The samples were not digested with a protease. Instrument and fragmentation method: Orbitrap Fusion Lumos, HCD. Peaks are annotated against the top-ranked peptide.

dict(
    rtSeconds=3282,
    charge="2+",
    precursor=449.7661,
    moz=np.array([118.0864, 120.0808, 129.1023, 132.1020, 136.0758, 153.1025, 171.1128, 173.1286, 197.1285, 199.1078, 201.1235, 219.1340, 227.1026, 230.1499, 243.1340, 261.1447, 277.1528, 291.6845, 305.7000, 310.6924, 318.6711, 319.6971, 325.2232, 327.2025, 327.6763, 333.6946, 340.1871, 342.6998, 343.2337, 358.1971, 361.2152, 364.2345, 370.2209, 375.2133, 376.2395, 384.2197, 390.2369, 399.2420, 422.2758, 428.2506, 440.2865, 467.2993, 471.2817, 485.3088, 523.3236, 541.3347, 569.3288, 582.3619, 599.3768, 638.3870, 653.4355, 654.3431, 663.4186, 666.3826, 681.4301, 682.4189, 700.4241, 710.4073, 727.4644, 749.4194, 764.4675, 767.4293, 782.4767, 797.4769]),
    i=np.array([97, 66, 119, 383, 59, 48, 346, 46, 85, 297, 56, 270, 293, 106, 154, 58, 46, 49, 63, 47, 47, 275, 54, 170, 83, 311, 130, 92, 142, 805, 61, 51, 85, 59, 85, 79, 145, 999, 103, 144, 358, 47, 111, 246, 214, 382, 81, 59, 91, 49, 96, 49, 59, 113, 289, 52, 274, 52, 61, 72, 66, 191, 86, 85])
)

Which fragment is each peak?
{"132.1020": "y1 +I", "261.1447": "y2 +E", "358.1971": "y3 +P", "471.2817": "y4 +I", "599.3768": "y5 +K", "700.4241": "y6 +T", "797.4769": "y7 +P", "399.2420": "y7++", "199.1078": "b2 +TP", "428.2506": "b4 +TK", "541.3347": "b5 +I", "638.3870": "b6 +P", "319.6971": "b6++", "767.4293": "b7 +E", "384.2197": "b7++", "243.1340": "y2-H2O", "340.1871": "y3-H2O", "682.4189": "y6-H2O", "390.2369": "y7-H2O++", "523.3236": "b5-H2O", "310.6924": "b6-H2O++", "749.4194": "b7-H2O", "375.2133": "b7-H2O++", "171.1128": "a2", "227.1026": "int. PE", "230.1499": "int. TK", "325.2232": "int. TKI-H2O", "327.2025": "int. PTK", "343.2337": "int. TKI", "440.2865": "int. PTKI", "666.3826": "int. PTKIPE"}

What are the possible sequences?
TPTKIPEI (prob. 99%)
Likely interfering peptide: KLGSVPVTV/2 at m/z 450.28, with y1 118.0864, y2 219.1340, b5 485.3088, b6 582.3619, b7 681.4301, b8 782.4767